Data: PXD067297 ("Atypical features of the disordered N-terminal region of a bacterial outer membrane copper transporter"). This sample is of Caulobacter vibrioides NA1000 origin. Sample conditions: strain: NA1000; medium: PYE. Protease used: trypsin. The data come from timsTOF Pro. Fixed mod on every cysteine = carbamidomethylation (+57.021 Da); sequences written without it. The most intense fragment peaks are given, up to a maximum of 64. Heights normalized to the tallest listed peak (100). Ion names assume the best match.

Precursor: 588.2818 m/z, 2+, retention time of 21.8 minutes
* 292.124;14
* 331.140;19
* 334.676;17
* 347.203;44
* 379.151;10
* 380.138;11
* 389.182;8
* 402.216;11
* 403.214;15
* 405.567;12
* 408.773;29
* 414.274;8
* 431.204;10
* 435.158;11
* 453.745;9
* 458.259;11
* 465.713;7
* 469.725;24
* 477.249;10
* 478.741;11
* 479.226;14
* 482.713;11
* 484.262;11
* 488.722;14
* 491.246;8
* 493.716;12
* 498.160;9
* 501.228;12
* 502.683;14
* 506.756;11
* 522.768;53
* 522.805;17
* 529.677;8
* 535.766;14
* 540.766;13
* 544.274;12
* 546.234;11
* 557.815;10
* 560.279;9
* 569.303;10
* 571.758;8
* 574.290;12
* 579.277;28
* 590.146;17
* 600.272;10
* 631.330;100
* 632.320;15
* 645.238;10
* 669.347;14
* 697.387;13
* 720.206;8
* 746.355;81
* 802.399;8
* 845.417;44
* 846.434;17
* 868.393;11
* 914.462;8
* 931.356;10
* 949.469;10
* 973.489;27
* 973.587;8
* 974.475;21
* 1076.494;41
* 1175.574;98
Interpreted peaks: 331.140 -> b(3), 347.203 -> y(3), 465.713 -> b(8)^2, 478.741 -> y(8)-NH3^2, 484.262 -> y(4), 501.228 -> b(9)^2, 522.768 -> y(9)^2, 579.277 -> precursor-H2O^2, 631.330 -> y(5), 746.355 -> y(6), 845.417 -> y(7), 973.489 -> y(8)
Putative IDs:
- MAQVDFHTAR, very high
Elemental formula: C50H78N16O15S | Theoretical neutral mass: 1174.5553 Da | Protein match: DUF2336 domain-containing protein (CCNA_02720, A0A0H3CBC6) | Protein positions: 276-285 | Species: Caulobacter vibrioides | Precursor neutral mass: 1174.549 Da | Peptide ends: one end was not made by the enzyme